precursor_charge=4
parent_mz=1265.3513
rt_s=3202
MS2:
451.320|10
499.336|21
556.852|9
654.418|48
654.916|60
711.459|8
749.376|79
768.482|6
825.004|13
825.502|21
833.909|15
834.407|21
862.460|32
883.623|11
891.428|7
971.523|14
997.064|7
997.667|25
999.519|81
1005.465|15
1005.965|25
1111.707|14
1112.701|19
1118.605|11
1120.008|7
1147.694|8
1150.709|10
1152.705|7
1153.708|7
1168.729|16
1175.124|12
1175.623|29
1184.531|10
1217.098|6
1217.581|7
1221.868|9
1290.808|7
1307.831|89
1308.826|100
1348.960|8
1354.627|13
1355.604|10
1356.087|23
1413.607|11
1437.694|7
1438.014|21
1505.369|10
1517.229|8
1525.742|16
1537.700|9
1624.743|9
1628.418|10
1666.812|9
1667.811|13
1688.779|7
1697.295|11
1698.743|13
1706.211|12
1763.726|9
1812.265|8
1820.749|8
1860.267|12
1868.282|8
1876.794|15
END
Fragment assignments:
451.320 → y1 +K(+304.21)
883.623 → y2 +K(+304.21)
997.667 → y3 +N
499.336 → y3++
1111.707 → y4 +N
1307.831 → y6 +PV
654.418 → y6++
825.004 → y9++ +NNI
1175.124 → y15++
749.376 → b4
862.460 → b5 +I
999.519 → b6 +H
1666.812 → b12
833.909 → b12++
1005.465 → b15++ +NND
1290.808 → y6-NH3
971.523 → a6
654.916 → y6++ isotope
825.502 → y9++ isotope
834.407 → b12++ isotope
1005.965 → b15++ isotope
1175.623 → y15++ isotope
1308.826 → y6 isotope
1667.811 → b12 isotope
Putative peptide: (+304.21)-QNSDIHPNINNDNNDNNENNDNNENNDNNIPVNNK(+304.21)K(+304.21), probability 0.90
Mods: a TMTpro tag on the N-terminus, a TMTpro tag on K35 and a TMTpro tag on K36; Theoretical neutral mass: 5057.3902 Da; Intensity explained: 65%; Cleavages seen: 12 of 35; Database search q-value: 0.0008; Protein's organism: Plasmodium falciparum; Measured neutral mass: 5057.376 Da

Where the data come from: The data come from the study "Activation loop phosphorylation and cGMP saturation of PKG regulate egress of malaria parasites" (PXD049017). Organism of origin: Plasmodium falciparum 3D7. The sample: strain: 3D7; material: schizonts; treatment: compound 2 for 2 h then washout for 15 min; extract: phosphopeptides (SMOAC TiO2 and Fe-NTA), high pH reversed-phase fraction; tmt mix: PKG-GFP control, pkg T695A and pkg T695E lines (rapamycin treated), 3 biological x 2 technical replicates; fraction: 4. The proteins had been digested by trypsin. Instrument: Orbitrap Eclipse (fragmentation by CID).